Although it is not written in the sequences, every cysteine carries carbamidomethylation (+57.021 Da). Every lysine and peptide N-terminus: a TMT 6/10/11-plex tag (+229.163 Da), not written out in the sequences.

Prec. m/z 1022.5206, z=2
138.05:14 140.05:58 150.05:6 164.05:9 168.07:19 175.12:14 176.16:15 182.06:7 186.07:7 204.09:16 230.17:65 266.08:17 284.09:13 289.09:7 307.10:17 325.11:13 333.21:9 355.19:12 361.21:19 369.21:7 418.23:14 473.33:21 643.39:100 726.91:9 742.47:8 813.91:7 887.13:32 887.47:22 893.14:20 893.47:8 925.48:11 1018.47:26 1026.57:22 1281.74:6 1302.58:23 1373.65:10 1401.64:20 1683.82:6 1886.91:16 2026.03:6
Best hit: MGP[+15.9949]P[+15.9949]GTSEP[+15.9949]GNVP[+15.9949]GPK
How sure: 0.35
Neutral mass: 2043.027 Da
Annotation:
138.05 14 ?
140.05 58 ?
150.05 6 ?
164.05 9 ?
168.07 19 ?
175.12 14 ?
176.16 15 ?
182.06 7 ?
186.07 7 ?
204.09 16 ?
230.17 65 tag ion
266.08 17 ?
284.09 13 ?
289.09 7 ?
307.10 17 ?
325.11 13 ?
333.21 9 a1+
355.19 12 ?
361.21 19 b1+
369.21 7 ?
418.23 14 b2+
473.33 21 y2+
643.39 100 y4+
726.91 9 ?
742.47 8 y5+
813.91 7 y14++
887.13 32 ?
887.47 22 ?
893.14 20 ?
893.47 8 ?
925.48 11 ?
1018.47 26 b8+
1026.57 22 y8+
1281.74 6 ?
1302.58 23 b11+
1373.65 10 a12+
1401.64 20 b12+
1683.82 6 y15+
1886.91 16 ?
2026.03 6 ?

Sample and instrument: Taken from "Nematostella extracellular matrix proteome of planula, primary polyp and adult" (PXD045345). This one is from Nematostella vectensis. Sample details: material: decellularized mesoglea (extracellular matrix). Protein digestion was performed with trypsin. Instrument = Q Exactive.